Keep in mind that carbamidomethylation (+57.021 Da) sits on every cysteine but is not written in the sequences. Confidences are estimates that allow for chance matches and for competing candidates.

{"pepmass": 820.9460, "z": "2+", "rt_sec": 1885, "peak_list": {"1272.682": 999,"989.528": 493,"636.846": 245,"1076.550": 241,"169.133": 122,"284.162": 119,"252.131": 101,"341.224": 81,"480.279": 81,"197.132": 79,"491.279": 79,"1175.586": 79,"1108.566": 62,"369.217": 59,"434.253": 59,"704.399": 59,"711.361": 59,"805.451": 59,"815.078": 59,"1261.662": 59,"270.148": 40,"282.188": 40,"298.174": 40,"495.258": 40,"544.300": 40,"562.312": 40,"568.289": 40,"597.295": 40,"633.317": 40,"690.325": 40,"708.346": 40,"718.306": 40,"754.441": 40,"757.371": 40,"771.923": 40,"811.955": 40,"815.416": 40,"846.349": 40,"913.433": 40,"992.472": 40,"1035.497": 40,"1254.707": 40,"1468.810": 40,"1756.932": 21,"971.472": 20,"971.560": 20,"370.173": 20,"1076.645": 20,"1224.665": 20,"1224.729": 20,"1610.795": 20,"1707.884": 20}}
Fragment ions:
y4 434.253
y5 491.279
y6 562.312
y8 704.399
y9 805.451
y11 989.528
y11++ 495.258
y12 1076.550
y14 1272.682
y14++ 636.846
y16 1468.810
b3 270.148
b4 369.217
y6-H2O 544.300
b3-H2O 252.131
prec-H2O++ 811.955
internal PVS 284.162
internal TPV 298.174
internal PVPVS 480.279
Best match: ATPVPVSPSTAAAGTSVK, 99%
Modifications: none
Theoretical neutral mass: 1639.8781 Da
Precursor mass error: -0.4 ppm
Intensity explained: 67%
Bond coverage: 10 of 17
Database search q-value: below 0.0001
Order not fixed by the main ion series: A1-T2, P5-V6, P8-S9, T15-K18

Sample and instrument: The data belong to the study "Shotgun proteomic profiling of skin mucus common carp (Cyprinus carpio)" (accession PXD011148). Organism of origin: Cyprinus carpio. Experimental condition: material: skin mucus; treatment: Ichthyophthirius multifiliis exposure by cohabitation; time: 9 days post-exposure; group: exposed 9 days. Proteolysis: trypsin. Measurements were performed with TripleTOF 5600 as the instrument.